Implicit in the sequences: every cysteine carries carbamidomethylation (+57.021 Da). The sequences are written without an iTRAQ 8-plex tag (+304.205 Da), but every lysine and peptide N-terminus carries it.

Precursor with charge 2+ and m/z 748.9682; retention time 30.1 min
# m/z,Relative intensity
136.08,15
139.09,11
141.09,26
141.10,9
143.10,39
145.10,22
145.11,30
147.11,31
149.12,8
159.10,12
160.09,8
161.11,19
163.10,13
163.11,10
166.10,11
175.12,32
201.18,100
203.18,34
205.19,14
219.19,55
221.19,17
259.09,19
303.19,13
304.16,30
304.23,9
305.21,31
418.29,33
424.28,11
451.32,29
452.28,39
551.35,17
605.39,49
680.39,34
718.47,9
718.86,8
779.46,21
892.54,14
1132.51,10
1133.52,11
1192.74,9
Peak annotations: 305.21 -> whole tag, 424.28 -> a1, 451.32 -> y1, 452.28 -> b1, 551.35 -> b2, 605.39 -> y3, 680.39 -> b3, 718.47 -> y4, 779.46 -> b4, 892.54 -> b5
Putative peptide: FVEVLPGK (confidence 0.99)
Chemical formula: C57[13C]14H117N15[15N]2O17; Precursor mass error: -0.4 ppm; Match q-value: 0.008; Protein match: Polyribonucleotide nucleotidyltransferase (pnp, B0JYC3); Protein positions: 648-655; Species: Microcystis aeruginosa; Termini: one end was not made by the enzyme; Stretches of unproven order: P6-G7

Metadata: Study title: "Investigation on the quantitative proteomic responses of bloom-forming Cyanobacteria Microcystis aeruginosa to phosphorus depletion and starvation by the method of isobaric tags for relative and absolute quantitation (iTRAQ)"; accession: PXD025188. Sample organism: Microcystis aeruginosa. Recorded for this sample: strain: FACHB-905; material: cells; medium: BG-11 with varied phosphorus; time: 7 days; mixed conditions: phosphorus 5.4 mg/L (2 replicates), 0.054 mg/L (3 replicates), 0 mg/L (3 replicates); fraction: SCX fraction 6. The protease here was trypsin. The measurements used Q Exactive HF as the mass spectrometer and HCD for fragmentation.